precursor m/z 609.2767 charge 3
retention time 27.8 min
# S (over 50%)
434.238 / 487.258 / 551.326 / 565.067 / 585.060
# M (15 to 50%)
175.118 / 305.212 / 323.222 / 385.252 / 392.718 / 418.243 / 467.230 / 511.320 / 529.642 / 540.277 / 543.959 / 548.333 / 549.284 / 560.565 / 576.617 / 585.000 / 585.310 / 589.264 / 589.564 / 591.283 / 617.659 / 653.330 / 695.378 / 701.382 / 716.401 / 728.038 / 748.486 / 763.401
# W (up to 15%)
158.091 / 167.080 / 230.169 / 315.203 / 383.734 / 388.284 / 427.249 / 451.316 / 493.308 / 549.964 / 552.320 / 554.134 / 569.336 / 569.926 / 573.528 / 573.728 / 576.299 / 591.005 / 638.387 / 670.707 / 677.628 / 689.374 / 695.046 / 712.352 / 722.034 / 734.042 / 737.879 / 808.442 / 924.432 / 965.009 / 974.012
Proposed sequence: [TMTpro]-ARHDT[Phospho]PDPS[Phospho]PLR - fairly high
Molecular formula: C65[13C]7H119N21[15N]2O28P2
Theoretical neutral mass: 1824.8246 Da
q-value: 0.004
Species: Homo sapiens
Residues the ladder does not order: A1-D4, T5-D7, P8-S9, P10-L11
Ion assignments: 175.118 -> y1 | 385.252 -> y3 | 392.718 -> b4 2+ | 589.264 -> b7 2+ | 158.091 -> y1-NH3 | 551.326 -> y5-H3PO4 | 763.401 -> y7-H3PO4 | 434.238 -> b5-H3PO4 2+ | 540.277 -> b7-H3PO4 2+ | 576.617 -> precursor-H3PO4 3+ | 305.212 -> cleaved tag

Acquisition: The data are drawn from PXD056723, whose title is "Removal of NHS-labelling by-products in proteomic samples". Species in the dataset: Homo sapiens and Bos taurus. Sample details: strain: Expi293; material: cell line tryptic peptides; treatment: pooled quench conditions; extract: phosphopeptide enriched (Zr IMAC); pooled channels: Tris, hydroxylamine, methylamine quench. The proteins underwent trypsin digestion. Acquisition: HCD on Orbitrap Ascend.